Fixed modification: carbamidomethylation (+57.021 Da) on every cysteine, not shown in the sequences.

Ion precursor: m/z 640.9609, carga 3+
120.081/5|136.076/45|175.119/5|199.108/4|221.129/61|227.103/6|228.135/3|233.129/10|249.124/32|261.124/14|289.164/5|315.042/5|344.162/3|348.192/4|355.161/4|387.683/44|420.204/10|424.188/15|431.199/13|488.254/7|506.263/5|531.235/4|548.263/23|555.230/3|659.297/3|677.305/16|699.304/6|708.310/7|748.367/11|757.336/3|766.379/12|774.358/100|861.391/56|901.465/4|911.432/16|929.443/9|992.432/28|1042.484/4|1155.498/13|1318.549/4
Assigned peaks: y1+ +R 175.119, y2+ +N 289.164, y3+ +M 420.204, y4+ +Q 548.263, y5+ +E 677.305, y6+ +P 774.358, y6++ 387.683, y7+ +S 861.391, y7++ 431.199, y8+ +M 992.432, y9+ +Y 1155.498, y10+ +Y 1318.549, y11++ +P 708.310, b2+ +TF 249.124, b3+ +V 348.192, b5+ +GT 506.263, b7+ +PY 766.379, b8+ +Y 929.443, y4-NH3+ 531.235, y5-H2O+ 659.297, y6-NH3+ 757.336, y11-H2O++ 699.304, b5-H2O+ 488.254, b7-H2O+ 748.367, b8-H2O+ 911.432, a2+ 221.129, int TP 199.108, int PE 227.103, int PY-CO 233.129, int PY 261.124, int PEQ 355.161, int PYY 424.188, int PYYM 555.230, imm. F 120.081, imm. Y 136.076
Peptide matches:
#1 TFVGTPYYMSPEQMNR	very high
PTMs: none
Calculated monoisotopic mass: 1919.8546 Da
Organism: Homo sapiens
Stretches of unproven order: T1-F2, G4-T5

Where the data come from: Sample: Homo sapiens. The peptides result from digestion with trypsin. The peptide ions were fragmented by HCD.